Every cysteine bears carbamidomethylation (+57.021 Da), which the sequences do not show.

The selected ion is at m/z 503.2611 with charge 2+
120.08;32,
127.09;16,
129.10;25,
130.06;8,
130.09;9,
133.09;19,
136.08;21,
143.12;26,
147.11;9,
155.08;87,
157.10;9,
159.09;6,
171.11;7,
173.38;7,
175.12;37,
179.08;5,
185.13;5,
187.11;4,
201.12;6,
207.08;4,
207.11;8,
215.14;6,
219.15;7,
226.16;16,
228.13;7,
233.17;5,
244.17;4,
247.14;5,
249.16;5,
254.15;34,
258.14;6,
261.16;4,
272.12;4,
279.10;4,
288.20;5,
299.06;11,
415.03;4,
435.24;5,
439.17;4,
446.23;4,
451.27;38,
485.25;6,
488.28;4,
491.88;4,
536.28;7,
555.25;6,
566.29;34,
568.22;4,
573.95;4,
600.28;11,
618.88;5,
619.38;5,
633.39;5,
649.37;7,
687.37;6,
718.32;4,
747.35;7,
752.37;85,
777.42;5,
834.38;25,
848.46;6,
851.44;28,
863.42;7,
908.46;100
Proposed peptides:
1. PGVWDYIR, probability 99%
Mods: none
Explained intensity: 61%
Cleavages seen: 7 of 7
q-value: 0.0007
Peak identities:
ion	m/z
y1	175.12
y2	288.20
y3	451.27
y4	566.29
y5	752.37
y6	851.44
y7	908.46
b2	155.08
b3	254.15
b5	555.25
b6	718.32
a2	127.09
a3	226.16
int GV-28	129.10
int GV	157.10
int DY	279.10
immonium Y	136.08
immonium W	159.09

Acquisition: Experimental condition: organism: human gut microbiota; material: fecal microbes (stool). Protein cleavage by trypsin. How were the spectra acquired? On Orbitrap Fusion, using HCD.